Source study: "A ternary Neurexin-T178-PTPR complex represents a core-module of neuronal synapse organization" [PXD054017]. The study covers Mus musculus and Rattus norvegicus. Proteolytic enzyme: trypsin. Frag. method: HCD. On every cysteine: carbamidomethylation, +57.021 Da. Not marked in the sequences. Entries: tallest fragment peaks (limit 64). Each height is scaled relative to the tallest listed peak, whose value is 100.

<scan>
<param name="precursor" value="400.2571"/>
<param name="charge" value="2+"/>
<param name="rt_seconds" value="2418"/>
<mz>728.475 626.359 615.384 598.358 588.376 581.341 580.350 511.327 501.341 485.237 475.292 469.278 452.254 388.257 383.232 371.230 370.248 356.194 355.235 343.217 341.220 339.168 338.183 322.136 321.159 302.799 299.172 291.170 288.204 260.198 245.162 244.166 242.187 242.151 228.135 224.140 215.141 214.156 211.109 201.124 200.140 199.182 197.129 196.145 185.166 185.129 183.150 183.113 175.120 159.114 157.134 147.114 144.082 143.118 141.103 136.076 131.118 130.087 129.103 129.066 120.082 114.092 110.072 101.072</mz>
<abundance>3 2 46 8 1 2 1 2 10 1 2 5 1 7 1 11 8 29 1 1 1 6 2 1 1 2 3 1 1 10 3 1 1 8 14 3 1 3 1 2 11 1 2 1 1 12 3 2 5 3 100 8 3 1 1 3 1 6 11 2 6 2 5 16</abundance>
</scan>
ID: AINLQIK, 99%
Share of listed intensity explained: 80%
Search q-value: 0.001
Precursor neutral mass: 798.500 Da
Residues the ladder does not order: none
Explained peaks: a(2) (157.134), y(5) (615.384), int(NLQ) (356.194), immonium Q (101.072), int(IN) (228.135), b(2) (185.129), y(3)-NH3 (371.230), y(1)-H2O (129.103), int(IN-CO) (200.140), y(4) (501.341), y(2) (260.198), int(LQ) (242.151), y(1) (147.114), y(5)-NH3 (598.358), y(3)-H2O (370.248), y(3) (388.257), y(1)-NH3 (130.087), int(INLQ) (469.278), int(LQ-CO) (214.156), b(3) (299.172), y(6) (728.475), y(2)-H2O (242.187), int(LQI) (355.235), int(INL) (341.220)